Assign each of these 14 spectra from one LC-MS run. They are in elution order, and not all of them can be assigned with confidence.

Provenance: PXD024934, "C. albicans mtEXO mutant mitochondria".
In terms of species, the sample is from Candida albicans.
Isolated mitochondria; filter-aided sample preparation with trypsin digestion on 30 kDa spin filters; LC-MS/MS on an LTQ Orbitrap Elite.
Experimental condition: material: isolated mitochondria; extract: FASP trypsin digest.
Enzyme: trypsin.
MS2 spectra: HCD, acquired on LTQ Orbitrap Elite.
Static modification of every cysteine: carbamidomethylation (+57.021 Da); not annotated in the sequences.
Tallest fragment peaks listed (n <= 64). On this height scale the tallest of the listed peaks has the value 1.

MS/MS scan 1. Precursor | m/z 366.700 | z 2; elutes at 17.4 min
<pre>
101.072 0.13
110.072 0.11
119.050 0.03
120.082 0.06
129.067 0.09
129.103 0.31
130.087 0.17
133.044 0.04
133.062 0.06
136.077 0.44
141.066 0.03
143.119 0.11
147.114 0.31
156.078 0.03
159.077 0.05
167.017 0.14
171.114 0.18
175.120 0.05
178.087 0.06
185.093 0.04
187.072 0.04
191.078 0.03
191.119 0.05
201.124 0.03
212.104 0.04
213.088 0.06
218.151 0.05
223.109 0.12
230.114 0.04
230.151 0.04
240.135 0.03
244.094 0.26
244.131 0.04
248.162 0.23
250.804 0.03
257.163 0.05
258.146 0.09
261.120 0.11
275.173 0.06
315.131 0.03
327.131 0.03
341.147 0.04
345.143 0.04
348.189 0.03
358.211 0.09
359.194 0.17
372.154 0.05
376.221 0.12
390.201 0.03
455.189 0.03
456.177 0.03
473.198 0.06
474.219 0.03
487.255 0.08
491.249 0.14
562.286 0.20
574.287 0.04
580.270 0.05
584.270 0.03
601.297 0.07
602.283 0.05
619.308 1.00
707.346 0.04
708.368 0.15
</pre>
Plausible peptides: {"LGADQTK": "99%"}
Matched peaks: 147.114 = y1+, 248.162 = y2+, 376.221 = y3+, 491.249 = y4+, 562.286 = y5+, 619.308 = y6+, 171.114 = b2+, 129.103 = y1-H2O+, 130.087 = y1-NH3+, 230.151 = y2-H2O+, 358.211 = y3-H2O+, 359.194 = y3-NH3+, 474.219 = y4-NH3+, 601.297 = y6-H2O+, 602.283 = y6-NH3+, 143.119 = a2+, 129.067 = internal-GA, 159.077 = internal-AD-CO, 187.072 = internal-AD, 212.104 = internal-QT-H2O, 230.114 = internal-QT, 244.094 = internal-DQ, 315.131 = internal-ADQ, 327.131 = internal-DQT-H2O, 345.143 = internal-DQT, 372.154 = internal-GADQ, 101.072 = imm. Q

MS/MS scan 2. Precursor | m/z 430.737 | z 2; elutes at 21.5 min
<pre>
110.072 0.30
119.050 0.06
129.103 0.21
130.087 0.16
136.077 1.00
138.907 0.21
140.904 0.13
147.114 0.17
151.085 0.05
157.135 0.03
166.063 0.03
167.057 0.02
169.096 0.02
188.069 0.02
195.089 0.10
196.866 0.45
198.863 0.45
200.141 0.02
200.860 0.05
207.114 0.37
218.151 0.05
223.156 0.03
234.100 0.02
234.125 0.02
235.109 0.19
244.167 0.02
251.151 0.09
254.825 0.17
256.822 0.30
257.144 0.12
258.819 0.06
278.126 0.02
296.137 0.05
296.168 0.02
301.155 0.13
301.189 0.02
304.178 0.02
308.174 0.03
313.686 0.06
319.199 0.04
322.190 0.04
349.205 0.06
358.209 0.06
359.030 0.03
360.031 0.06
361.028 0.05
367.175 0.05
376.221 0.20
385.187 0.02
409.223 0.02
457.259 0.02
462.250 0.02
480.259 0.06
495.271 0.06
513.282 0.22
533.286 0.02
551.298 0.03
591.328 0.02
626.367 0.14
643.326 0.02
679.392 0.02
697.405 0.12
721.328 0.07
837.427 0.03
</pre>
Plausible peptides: {"YALHGTAK": "99%"}
Matched peaks: 147.114 = y1+, 218.151 = y2+, 319.199 = y3+, 376.221 = y4+, 513.282 = y5+, 257.144 = y5++, 626.367 = y6+, 313.686 = y6++, 697.405 = y7+, 349.205 = y7++, 235.109 = b2+, 643.326 = b6+, 129.103 = y1-H2O+, 130.087 = y1-NH3+, 200.141 = y2-H2O+, 301.189 = y3-H2O+, 358.209 = y4-H2O+, 495.271 = y5-H2O+, 679.392 = y7-H2O+, 234.125 = b4-H2O++, 207.114 = a2+, 195.089 = internal-HG, 223.156 = internal-LH-CO, 251.151 = internal-LH, 278.126 = internal-HGT-H2O, 296.137 = internal-HGT, 308.174 = internal-LHG, 322.190 = internal-ALH, 367.175 = internal-HGTA, 409.223 = internal-LHGT, 110.072 = imm. H, 136.077 = imm. Y

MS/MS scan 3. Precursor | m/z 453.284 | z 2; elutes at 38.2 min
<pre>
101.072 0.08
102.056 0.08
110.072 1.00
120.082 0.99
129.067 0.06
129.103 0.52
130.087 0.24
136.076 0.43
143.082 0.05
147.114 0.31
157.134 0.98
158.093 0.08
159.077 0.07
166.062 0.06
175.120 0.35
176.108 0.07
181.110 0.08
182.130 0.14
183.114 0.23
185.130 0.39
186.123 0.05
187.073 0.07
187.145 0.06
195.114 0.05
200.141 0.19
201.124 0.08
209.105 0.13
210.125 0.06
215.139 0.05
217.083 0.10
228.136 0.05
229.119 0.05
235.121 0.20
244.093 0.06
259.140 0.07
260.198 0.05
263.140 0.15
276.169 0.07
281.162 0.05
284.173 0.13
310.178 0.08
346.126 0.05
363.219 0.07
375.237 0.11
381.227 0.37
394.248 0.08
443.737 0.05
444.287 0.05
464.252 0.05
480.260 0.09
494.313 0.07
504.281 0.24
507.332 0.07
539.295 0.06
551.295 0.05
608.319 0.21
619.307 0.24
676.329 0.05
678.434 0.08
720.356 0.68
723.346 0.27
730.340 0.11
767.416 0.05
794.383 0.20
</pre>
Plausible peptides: {"QVALIPHK": "99%"}
Matched peaks: 147.114 = y1+, 284.173 = y2+, 381.227 = y3+, 494.313 = y4+, 678.434 = y6+, 228.136 = b2+, 129.103 = y1-H2O+, 130.087 = y1-NH3+, 363.219 = y3-H2O+, 210.125 = b2-H2O+, 281.162 = b3-H2O+, 394.248 = b4-H2O+, 507.332 = b5-H2O+, 101.072 = a1+, 200.141 = a2+, 110.072 = imm. H

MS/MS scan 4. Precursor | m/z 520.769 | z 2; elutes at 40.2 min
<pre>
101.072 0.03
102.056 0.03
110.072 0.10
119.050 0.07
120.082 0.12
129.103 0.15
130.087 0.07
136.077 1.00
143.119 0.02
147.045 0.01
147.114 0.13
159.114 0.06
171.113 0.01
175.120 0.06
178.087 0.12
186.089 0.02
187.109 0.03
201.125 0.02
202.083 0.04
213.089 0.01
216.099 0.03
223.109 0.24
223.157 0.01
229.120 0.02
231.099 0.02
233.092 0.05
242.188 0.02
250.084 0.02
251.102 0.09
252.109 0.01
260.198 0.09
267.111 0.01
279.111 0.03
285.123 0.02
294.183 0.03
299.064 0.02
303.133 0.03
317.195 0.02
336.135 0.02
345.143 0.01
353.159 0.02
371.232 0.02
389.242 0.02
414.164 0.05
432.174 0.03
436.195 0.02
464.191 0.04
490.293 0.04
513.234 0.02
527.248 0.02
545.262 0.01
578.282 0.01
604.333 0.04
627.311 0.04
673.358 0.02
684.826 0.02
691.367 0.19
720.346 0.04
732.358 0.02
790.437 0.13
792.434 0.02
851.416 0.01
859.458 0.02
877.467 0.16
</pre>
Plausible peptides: {"YSVSNTELK": "99%"}
Matched peaks: 147.114 = y1+, 260.198 = y2+, 389.242 = y3+, 490.293 = y4+, 604.333 = y5+, 691.367 = y6+, 790.437 = y7+, 877.467 = y8+, 251.102 = b2+, 129.103 = y1-H2O+, 130.087 = y1-NH3+, 242.188 = y2-H2O+, 371.232 = y3-H2O+, 673.358 = y6-H2O+, 859.458 = y8-H2O+, 233.092 = b2-H2O+, 223.109 = a2+, 159.114 = internal-SV-CO, 187.109 = internal-SV, 202.083 = internal-SN, 213.089 = internal-TE-H2O, 216.099 = internal-NT, 231.099 = internal-TE, 285.123 = internal-SNT-H2O, 303.133 = internal-SNT, 345.143 = internal-NTE, 432.174 = internal-SNTE, 102.056 = imm. E, 136.077 = imm. Y

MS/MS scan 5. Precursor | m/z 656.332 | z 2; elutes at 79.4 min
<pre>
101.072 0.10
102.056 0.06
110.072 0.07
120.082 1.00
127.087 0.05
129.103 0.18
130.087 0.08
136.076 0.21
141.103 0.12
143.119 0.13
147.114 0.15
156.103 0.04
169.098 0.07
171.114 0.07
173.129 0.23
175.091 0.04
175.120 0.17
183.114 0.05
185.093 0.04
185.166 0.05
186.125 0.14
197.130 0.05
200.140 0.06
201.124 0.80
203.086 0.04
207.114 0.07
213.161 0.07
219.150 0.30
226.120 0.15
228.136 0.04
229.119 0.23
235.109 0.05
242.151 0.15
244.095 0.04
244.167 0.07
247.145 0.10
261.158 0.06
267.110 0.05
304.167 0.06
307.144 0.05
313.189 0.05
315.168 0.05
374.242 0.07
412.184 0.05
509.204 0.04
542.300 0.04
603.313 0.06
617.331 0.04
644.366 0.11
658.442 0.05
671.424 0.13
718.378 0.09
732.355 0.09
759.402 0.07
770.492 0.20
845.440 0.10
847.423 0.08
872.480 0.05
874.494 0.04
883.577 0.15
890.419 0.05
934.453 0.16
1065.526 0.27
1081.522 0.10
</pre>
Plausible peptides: {"FVGYLEEEAVR": "90%"}
Matched peaks: 175.120 = y1+, 603.313 = y5+, 732.355 = y6+, 845.440 = y7+, 1065.526 = y9+, 247.145 = b2+, 304.167 = b3+, 219.150 = a2+, 102.056 = imm. E, 120.082 = imm. F, 136.076 = imm. Y
Another precursor seems to contribute: DIFSETNENLK/2 at m/z 655.32, with 147.114 = y1+, 229.119 = b2+, 374.242 = y3+, 617.331 = y5+, 718.378 = y6+, 847.423 = y7+, 934.453 = y8+, 1081.522 = y9+

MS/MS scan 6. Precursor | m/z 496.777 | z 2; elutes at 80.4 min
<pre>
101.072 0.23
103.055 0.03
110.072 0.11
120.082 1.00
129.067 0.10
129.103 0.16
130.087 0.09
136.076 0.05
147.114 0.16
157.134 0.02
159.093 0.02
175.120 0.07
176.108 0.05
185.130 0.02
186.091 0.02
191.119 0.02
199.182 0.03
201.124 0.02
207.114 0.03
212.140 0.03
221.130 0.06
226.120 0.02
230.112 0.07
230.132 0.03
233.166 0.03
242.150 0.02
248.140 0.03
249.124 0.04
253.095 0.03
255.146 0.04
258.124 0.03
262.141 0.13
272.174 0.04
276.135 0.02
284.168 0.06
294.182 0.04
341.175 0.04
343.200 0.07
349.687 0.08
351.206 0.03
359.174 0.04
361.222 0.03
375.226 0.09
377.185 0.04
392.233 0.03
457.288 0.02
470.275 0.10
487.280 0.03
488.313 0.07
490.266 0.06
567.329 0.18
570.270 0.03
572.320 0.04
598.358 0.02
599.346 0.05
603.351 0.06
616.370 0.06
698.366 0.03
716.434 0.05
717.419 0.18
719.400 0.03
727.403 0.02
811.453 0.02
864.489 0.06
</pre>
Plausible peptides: {"GAFTQLLDK": "99%"}
Matched peaks: 147.114 = y1+, 262.141 = y2+, 375.226 = y3+, 488.313 = y4+, 616.370 = y5+, 717.419 = y6+, 864.489 = y7+, 129.067 = b2+, 276.135 = b3+, 377.185 = b4+, 129.103 = y1-H2O+, 130.087 = y1-NH3+, 598.358 = y5-H2O+, 599.346 = y5-NH3+, 258.124 = b3-H2O+, 359.174 = b4-H2O+, 101.072 = a2+, 248.140 = a3+, 221.130 = internal-FT-CO, 242.150 = internal-QL, 249.124 = internal-FT, 343.200 = internal-TQL, 490.266 = internal-FTQL, 120.082 = imm. F
Another precursor seems to contribute: KFGIHDLLPPTPR/3 at m/z 497.62, with 175.120 = y1+, 272.174 = y2+, 470.275 = y4+, 567.329 = y5+, 698.366 = b6+, 811.453 = b7+

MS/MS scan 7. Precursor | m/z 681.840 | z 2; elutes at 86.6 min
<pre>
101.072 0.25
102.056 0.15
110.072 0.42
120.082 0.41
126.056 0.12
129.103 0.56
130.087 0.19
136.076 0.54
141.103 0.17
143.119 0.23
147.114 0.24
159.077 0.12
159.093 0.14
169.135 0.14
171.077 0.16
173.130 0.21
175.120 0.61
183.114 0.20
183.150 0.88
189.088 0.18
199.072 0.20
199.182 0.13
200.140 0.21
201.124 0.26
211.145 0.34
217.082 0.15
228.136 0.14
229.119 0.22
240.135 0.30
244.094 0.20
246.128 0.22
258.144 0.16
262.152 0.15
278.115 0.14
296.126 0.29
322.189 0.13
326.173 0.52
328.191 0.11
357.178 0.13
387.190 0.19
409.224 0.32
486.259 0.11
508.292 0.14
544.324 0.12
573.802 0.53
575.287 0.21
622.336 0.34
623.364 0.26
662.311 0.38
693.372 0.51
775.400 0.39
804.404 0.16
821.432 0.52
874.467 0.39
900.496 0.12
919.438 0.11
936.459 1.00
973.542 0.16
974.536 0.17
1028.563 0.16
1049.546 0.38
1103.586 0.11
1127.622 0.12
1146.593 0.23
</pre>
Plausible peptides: {"ESPLDQANVFSR": "99%"}
Matched peaks: 175.120 = y1+, 262.152 = y2+, 409.224 = y3+, 508.292 = y4+, 622.336 = y5+, 693.372 = y6+, 821.432 = y7+, 936.459 = y8+, 1049.546 = y9+, 1146.593 = y10+, 573.802 = y10++, 217.082 = b2+, 804.404 = y7-NH3+, 919.438 = y8-NH3+, 199.072 = b2-H2O+, 296.126 = b3-H2O+, 102.056 = a1+, 189.088 = a2+, 326.173 = internal-PLD, 357.178 = internal-LDQ, 101.072 = imm. Q, 120.082 = imm. F
Another precursor seems to contribute: ASVEVVISPTSDR/2 at m/z 680.36, with 159.077 = b2+, 387.190 = b4+, 486.259 = b5+, 662.311 = y6+, 775.400 = y7+, 874.467 = y8+, 973.542 = y9+

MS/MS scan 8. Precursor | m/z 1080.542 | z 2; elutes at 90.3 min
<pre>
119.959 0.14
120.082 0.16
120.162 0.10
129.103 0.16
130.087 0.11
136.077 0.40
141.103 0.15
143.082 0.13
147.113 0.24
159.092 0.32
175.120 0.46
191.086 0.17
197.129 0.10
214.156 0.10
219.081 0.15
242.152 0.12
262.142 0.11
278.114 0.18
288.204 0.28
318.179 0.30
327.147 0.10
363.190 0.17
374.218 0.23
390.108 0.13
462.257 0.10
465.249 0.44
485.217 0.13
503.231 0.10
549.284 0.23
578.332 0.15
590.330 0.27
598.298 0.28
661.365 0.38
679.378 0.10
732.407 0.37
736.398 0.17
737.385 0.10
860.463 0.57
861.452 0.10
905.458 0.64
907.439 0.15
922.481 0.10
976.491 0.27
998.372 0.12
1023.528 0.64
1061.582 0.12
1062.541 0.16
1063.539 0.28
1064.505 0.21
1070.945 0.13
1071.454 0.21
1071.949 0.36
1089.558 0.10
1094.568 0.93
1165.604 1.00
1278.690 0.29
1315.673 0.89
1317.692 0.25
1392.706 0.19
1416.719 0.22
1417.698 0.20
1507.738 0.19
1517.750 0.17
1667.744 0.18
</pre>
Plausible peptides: {"LWTGNATTPELAPASTPYNR": "90%"}
Matched peaks: 175.120 = y1+, 549.284 = y4+, 905.458 = y8+, 976.491 = y9+, 1089.558 = y10+, 1315.673 = y12+, 1416.719 = y13+, 1517.750 = y14+, 136.077 = imm. Y, 159.092 = imm. W

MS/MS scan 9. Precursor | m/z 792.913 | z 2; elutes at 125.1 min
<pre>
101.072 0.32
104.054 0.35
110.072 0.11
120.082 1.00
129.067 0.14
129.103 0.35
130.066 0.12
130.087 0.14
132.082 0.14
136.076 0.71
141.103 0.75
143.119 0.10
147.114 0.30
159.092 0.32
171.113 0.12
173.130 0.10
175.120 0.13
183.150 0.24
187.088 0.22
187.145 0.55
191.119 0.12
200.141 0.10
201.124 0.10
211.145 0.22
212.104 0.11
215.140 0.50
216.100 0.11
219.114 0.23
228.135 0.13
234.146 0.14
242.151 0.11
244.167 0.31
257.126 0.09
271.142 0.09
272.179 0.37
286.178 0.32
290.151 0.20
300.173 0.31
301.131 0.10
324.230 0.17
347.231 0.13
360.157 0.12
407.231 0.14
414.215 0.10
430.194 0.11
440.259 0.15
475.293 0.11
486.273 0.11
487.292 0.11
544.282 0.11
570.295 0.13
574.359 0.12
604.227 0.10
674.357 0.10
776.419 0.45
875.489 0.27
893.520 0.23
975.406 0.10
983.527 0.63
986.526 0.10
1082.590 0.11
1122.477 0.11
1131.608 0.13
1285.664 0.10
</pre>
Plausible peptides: {"LWNYDPIIYYPK": "99%"}
Matched peaks: 147.114 = y1+, 244.167 = y2+, 407.231 = y3+, 570.295 = y4+, 893.520 = y7+, 1285.664 = y10+, 300.173 = b2+, 414.215 = b3+, 129.103 = y1-H2O+, 130.087 = y1-NH3+, 272.179 = a2+, 324.230 = internal-PII, 487.292 = internal-PIIY, 136.076 = imm. Y, 159.092 = imm. W
Another precursor seems to contribute: TLAFAVPTLQYAYK/2 at m/z 793.44, with 215.140 = b2+, 286.178 = b3+, 544.282 = y4+, 983.527 = y8+, 1082.590 = y9+

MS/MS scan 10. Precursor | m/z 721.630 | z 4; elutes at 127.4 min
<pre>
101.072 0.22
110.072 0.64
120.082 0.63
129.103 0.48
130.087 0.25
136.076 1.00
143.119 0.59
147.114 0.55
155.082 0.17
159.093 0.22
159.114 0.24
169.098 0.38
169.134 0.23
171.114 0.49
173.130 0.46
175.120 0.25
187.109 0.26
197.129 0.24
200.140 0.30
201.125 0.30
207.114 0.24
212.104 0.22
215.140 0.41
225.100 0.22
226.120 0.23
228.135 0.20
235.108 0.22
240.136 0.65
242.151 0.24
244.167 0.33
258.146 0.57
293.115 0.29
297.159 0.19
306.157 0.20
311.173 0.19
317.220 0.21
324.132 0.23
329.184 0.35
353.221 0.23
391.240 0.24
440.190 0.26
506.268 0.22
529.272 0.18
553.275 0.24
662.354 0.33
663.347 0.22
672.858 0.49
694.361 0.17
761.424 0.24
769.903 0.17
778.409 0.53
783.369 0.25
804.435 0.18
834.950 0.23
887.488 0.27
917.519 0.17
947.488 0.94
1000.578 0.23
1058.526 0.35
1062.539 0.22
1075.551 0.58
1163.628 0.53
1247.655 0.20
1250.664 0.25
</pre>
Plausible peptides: {"VSAYELPNNNLIPAHSPFGNQFGVGIK": "90%"}
Matched peaks: 147.114 = y1+, 317.220 = y3+, 159.114 = y3++, 1163.628 = y11+, 1250.664 = y12+, 694.361 = y13++, 778.409 = y15++, 834.950 = y16++, 187.109 = b2+, 258.146 = b3+, 129.103 = y1-H2O+, 130.087 = y1-NH3+, 169.098 = b2-H2O+, 240.136 = b3-H2O+, 306.157 = internal-PAH, 440.190 = internal-PNNN, 553.275 = internal-PNNNL, 101.072 = imm. Q, 110.072 = imm. H, 120.082 = imm. F, 136.076 = imm. Y

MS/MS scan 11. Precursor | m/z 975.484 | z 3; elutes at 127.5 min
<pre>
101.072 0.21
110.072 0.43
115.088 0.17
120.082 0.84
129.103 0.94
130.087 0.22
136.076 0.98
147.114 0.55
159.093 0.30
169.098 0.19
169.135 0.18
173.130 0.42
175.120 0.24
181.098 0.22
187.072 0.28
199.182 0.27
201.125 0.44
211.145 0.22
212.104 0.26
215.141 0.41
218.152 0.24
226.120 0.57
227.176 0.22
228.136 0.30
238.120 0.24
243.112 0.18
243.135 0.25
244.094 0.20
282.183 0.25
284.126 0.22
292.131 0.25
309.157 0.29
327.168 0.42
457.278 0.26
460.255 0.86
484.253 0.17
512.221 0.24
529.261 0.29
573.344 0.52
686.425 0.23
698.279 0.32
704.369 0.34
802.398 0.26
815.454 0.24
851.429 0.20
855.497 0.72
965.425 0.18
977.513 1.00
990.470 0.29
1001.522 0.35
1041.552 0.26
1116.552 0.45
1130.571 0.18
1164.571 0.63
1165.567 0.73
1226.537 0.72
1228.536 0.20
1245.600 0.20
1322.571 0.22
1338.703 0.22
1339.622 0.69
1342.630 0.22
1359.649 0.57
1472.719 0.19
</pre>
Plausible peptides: {"LSVNDPNANDADILINEDGEEIINQAK": "99%"}
Matched peaks: 147.114 = y1+, 218.152 = y2+, 460.255 = y4+, 573.344 = y5+, 686.425 = y6+, 1001.522 = y9+, 1116.552 = y10+, 1245.600 = y11+, 1359.649 = y12+, 1472.719 = y13+, 201.125 = b2+, 529.261 = b5+, 1226.537 = b12+, 1339.622 = b13+, 129.103 = y1-H2O+, 130.087 = y1-NH3+, 1342.630 = y12-NH3+, 282.183 = b3-H2O+, 173.130 = a2+, 101.072 = imm. Q

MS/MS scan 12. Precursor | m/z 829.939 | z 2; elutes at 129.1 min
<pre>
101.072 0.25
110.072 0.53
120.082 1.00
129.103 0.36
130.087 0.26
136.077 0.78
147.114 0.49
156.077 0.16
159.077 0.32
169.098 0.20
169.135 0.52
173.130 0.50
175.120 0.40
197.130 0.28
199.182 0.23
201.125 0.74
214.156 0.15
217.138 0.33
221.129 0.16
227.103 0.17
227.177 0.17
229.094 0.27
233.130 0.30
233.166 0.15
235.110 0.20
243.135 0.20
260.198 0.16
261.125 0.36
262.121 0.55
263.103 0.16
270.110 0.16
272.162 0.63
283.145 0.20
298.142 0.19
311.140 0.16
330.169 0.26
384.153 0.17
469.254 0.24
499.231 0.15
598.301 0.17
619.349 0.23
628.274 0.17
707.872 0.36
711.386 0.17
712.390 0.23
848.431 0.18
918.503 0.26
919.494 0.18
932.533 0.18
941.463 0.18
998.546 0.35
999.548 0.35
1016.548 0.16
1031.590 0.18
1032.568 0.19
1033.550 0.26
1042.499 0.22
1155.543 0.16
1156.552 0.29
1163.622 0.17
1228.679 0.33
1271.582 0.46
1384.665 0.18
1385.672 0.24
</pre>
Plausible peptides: {"DFVHEVGTLCQIIK": "90%"}
Matched peaks: 147.114 = y1+, 260.198 = y2+, 932.533 = y8+, 1031.590 = y9+, 263.103 = b2+, 499.231 = b4+, 628.274 = b5+, 129.103 = y1-H2O+, 130.087 = y1-NH3+, 235.110 = a2+, 101.072 = imm. Q, 110.072 = imm. H, 120.082 = imm. F

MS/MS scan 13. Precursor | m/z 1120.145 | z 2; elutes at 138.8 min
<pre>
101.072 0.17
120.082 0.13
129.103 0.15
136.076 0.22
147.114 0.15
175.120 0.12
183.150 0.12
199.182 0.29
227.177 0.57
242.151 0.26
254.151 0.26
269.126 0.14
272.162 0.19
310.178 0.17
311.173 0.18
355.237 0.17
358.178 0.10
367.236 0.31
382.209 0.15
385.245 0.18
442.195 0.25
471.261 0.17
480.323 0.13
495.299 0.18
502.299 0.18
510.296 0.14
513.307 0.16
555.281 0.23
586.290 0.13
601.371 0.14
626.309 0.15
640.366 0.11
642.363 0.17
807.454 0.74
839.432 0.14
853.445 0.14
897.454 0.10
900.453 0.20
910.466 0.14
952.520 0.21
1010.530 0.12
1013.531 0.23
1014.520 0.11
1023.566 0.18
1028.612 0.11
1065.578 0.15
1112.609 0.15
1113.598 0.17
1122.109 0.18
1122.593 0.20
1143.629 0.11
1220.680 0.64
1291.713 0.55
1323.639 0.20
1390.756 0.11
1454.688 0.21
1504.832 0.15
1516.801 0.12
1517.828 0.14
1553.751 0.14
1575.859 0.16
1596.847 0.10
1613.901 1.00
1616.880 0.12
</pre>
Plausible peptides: {"ILLQSAPPYIDSNLIVNQIK": "90%"}
Matched peaks: 147.114 = y1+, 502.299 = y4+, 601.371 = y5+, 1028.612 = y9+, 1613.901 = y14+, 807.454 = y14++, 227.177 = b2+, 129.103 = y1-H2O+, 199.182 = a2+, 355.237 = internal-LLQ, 358.178 = internal-PPY, 471.261 = internal-PPYI, 586.290 = internal-PPYID, 101.072 = imm. Q, 136.076 = imm. Y

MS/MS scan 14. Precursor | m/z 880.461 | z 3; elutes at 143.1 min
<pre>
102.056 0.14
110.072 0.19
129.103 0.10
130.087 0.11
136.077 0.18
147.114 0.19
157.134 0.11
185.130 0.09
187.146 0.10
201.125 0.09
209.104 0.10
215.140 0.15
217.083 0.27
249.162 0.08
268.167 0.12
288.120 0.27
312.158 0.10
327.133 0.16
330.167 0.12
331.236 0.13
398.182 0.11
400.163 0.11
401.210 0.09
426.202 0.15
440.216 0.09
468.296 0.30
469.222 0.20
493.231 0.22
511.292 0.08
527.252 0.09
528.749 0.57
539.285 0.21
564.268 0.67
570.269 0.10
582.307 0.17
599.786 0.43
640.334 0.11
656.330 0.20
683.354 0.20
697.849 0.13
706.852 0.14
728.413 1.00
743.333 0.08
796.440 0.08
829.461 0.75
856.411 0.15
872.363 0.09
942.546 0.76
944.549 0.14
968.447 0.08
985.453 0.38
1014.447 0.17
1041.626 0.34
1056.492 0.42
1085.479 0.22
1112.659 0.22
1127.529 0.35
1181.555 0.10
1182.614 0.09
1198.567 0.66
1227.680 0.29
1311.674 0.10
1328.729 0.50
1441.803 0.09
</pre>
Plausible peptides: {"PIDNVTSEEAAAITDAVLTPYHAIK": "70%"}
Matched peaks: 147.114 = y1+, 331.236 = y3+, 468.296 = y4+, 728.413 = y6+, 829.461 = y7+, 942.546 = y8+, 1112.659 = y10+, 1227.680 = y11+, 1328.729 = y12+, 1441.803 = y13+, 440.216 = b4+, 539.285 = b5+, 640.334 = b6+, 856.411 = b8+, 985.453 = b9+, 1056.492 = b10+, 1127.529 = b11+, 1198.567 = b12+, 129.103 = y1-H2O+, 130.087 = y1-NH3+, 511.292 = a5+, 157.134 = internal-AI-CO, 185.130 = internal-AI, 187.146 = internal-IT-CO, 201.125 = internal-VT, 209.104 = internal-HA, 215.140 = internal-IT, 217.083 = internal-SE, 288.120 = internal-TDA, 312.158 = internal-ITD-H2O, 330.167 = internal-ITD, 398.182 = internal-PYH, 469.222 = internal-PYHA, 582.307 = internal-PYHAI, 102.056 = imm. E, 110.072 = imm. H, 136.077 = imm. Y